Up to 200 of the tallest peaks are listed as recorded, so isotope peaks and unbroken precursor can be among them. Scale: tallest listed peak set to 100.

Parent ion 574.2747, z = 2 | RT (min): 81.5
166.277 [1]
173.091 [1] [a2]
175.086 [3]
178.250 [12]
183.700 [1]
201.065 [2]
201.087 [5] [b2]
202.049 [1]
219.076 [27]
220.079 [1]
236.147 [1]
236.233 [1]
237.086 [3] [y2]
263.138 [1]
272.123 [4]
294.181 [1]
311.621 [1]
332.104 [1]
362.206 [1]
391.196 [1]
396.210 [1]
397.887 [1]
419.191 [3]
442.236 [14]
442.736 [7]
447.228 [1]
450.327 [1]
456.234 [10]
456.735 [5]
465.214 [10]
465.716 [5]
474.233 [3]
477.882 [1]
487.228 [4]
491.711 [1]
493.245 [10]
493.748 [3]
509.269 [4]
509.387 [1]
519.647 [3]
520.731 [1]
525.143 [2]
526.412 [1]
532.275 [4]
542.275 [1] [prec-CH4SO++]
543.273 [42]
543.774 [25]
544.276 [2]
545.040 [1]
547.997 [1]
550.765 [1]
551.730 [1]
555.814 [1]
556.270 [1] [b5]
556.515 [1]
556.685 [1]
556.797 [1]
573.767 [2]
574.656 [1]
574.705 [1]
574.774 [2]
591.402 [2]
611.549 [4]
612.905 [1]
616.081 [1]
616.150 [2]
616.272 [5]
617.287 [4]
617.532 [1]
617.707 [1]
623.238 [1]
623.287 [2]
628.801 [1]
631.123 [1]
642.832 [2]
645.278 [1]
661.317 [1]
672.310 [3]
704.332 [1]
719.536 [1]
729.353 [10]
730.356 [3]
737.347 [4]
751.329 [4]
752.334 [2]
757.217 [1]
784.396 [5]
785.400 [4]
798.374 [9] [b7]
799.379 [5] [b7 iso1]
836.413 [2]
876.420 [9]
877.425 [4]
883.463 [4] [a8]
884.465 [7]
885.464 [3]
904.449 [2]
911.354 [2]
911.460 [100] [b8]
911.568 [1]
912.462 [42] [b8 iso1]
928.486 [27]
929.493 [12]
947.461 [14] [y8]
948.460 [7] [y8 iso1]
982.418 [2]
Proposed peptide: AEQQVNQLAM[Oxidation], 65%

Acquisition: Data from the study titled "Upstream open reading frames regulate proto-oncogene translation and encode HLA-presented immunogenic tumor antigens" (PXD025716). organism=Homo sapiens. No enzymatic digestion preceded the measurement of these peptides. The data were collected using CID fragmentation.